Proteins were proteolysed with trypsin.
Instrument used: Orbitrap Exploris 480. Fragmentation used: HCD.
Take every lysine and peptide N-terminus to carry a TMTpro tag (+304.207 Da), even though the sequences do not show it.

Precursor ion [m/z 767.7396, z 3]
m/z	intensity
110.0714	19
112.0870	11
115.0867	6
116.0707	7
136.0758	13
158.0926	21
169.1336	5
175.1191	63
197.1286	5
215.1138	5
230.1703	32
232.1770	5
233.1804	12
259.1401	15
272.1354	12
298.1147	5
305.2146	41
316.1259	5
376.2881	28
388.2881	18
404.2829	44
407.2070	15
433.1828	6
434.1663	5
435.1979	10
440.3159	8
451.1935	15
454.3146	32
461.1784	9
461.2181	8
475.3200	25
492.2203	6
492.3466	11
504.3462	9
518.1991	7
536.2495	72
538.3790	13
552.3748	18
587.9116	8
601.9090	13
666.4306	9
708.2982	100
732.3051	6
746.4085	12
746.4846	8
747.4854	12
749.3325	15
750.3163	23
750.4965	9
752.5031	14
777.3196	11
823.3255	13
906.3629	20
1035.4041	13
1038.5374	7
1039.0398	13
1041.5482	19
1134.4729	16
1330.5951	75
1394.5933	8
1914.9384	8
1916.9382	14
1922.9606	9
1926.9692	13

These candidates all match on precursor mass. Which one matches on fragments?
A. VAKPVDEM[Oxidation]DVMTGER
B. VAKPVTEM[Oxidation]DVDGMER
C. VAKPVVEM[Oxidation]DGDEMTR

Candidate C.

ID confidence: high
Fragment annotation: 112.09 Imm-R-NH3; 158.09 y1-NH3; 169.13 internal-PV-CO; 175.12 y1; 197.13 internal-PV; 259.14 y2-NH3; 305.21 cleaved tag; 376.29 a1; 404.28 b1; 407.21 y3; 454.31 b3(2+); 475.32 b2; 504.35 internal-AK; 536.25 y4; 552.37 b5(2+); 601.91 b6(2+); 666.43 b7(2+); 708.30 y6; 746.41 precursor-CH4SO(3+); 823.33 y7; 906.36 y8-CH4SO; 1035.40 y9-CH4SO; 1134.47 y10-CH4SO; 1330.60 y12-CH4SO; 1394.59 y12